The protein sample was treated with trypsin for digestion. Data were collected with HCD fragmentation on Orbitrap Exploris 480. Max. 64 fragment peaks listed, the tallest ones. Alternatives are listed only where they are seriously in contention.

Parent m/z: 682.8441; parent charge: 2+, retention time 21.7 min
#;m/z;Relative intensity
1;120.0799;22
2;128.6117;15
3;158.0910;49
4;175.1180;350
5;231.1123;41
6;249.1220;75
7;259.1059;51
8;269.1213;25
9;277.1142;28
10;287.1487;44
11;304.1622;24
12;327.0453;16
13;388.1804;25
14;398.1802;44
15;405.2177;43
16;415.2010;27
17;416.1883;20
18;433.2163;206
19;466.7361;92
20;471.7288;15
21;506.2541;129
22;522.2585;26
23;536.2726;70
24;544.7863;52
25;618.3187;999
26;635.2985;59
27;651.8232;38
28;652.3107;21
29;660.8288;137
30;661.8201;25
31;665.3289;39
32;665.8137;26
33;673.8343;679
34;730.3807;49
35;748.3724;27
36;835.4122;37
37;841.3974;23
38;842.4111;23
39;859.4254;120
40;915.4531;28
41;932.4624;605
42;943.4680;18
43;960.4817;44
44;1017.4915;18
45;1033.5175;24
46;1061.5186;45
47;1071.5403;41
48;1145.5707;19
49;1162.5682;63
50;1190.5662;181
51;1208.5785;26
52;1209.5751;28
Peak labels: y1 +R = 175.1180; y2 +E = 304.1622; y4 +TT = 506.2541; y5 +E = 635.2985; y6 +I = 748.3724; y7 +S = 835.4122; y8 +P = 932.4624; y8++ = 466.7361; y9++ +R = 544.7863; y10++ +F = 618.3187; b2 +EF = 277.1142; b3 +R = 433.2163; b6 +PSI = 730.3807; b7 +E = 859.4254; b8 +T = 960.4817; b9 +T = 1061.5186; b10 +E = 1190.5662; y1-NH3 = 158.0910; y3-NH3 = 388.1804; y9-NH3 = 1071.5403; y9-NH3++ = 536.2726; b2-H2O = 259.1059; b3-H2O = 415.2010; b3-NH3 = 416.1883; b8-H2O++ = 471.7288; b9-H2O++ = 522.2585; a2 = 249.1220; a3 = 405.2177; a10 = 1162.5682; prec-H2O++ = 673.8343; immonium F = 120.0799
Candidates:
#1 EFRPSIETTER | very strong
Mods: none
Formula: C58H93N17O21
Theoretical neutral mass: 1363.6732 Da
Bond coverage: 10 of 10
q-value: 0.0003